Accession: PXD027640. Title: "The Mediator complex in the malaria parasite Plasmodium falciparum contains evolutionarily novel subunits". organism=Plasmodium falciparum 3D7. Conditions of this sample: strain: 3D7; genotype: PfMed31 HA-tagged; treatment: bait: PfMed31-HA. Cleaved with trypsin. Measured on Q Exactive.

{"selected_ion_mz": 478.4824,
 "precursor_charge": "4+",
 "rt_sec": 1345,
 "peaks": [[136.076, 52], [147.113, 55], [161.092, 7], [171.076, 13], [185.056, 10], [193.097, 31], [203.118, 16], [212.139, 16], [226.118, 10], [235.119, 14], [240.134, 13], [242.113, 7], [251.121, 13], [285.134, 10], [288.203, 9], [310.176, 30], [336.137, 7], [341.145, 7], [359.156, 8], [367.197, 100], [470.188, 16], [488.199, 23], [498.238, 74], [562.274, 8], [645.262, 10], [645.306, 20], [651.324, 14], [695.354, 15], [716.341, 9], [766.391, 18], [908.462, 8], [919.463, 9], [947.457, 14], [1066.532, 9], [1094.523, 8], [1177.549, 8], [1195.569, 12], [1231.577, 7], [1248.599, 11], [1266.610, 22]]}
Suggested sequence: DDKEKPPHFTAFMGYK (99%)
Calculated mass: 1909.9033 Da; Error: -1.5 ppm; Backbone bonds with an ion: 10 of 15; From protein: 60S ribosomal protein L3 (PF3D7_1027800, Q8IJC6); Position in protein: 35-50; Species: Plasmodium falciparum; Measured neutral mass: 1909.900 Da; Stretches of unproven order: D1-K3, K5-H8
Peak annotations: 136.08 is immonium Y, 147.11 is y1, 171.08 is b3-18^2+, 235.12 is internal PH, 285.13 is internal HF, 310.18 is y2, 336.14 is internal FMG, 341.15 is b3-18, 359.16 is b3, 367.20 is y3, 470.19 is b4-18, 488.20 is b4, 498.24 is y4, 645.31 is y5, 651.32 is internal PPHFTA, 716.34 is y6, 919.46 is a8, 947.46 is b8, 1066.53 is a9, 1094.52 is b9, 1195.57 is b10, 1248.60 is b11-18, 1266.61 is b11